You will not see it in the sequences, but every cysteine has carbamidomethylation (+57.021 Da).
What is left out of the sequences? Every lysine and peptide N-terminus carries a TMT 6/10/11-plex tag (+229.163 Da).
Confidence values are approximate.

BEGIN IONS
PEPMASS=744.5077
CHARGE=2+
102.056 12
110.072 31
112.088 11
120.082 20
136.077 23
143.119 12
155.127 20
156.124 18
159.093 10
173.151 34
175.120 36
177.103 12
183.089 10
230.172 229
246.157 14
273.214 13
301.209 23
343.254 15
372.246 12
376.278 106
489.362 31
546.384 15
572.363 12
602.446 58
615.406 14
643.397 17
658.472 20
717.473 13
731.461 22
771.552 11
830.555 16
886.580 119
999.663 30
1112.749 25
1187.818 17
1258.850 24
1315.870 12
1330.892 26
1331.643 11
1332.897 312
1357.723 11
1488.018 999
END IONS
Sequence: AKLDILK
Estimated confidence: 0.99
Also possible: n/a
Mods: only the fixed ones; Mass error: -3.1 ppm; Share of listed intensity explained: 69%; Bonds covered: 6 of 6; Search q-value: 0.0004; Protein's organism: Cupriavidus necator; Precursor neutral mass: 1487.001 Da; Order taken from the database: none
Fragment matches: 1488.02 (prec), 230.17 (cleaved tag), 886.58 (b4), 376.28 (y1), 602.45 (y3), 489.36 (y2), 999.66 (b5), 1112.75 (b6), 301.21 (b1), 658.47 (b2), 1187.82 (y6), 830.56 (y5), 273.21 (a1), 717.47 (y4), 771.55 (b3)

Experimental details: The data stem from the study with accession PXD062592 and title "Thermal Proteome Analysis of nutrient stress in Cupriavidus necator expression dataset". The origin of the sample is Cupriavidus necator H16. The sample: strain: H16; material: cells. Proteins were cut into peptides with trypsin. Measured on Q Exactive. Processing: isotope clusters collapsed and converted to charge 1; other peaks left as measured.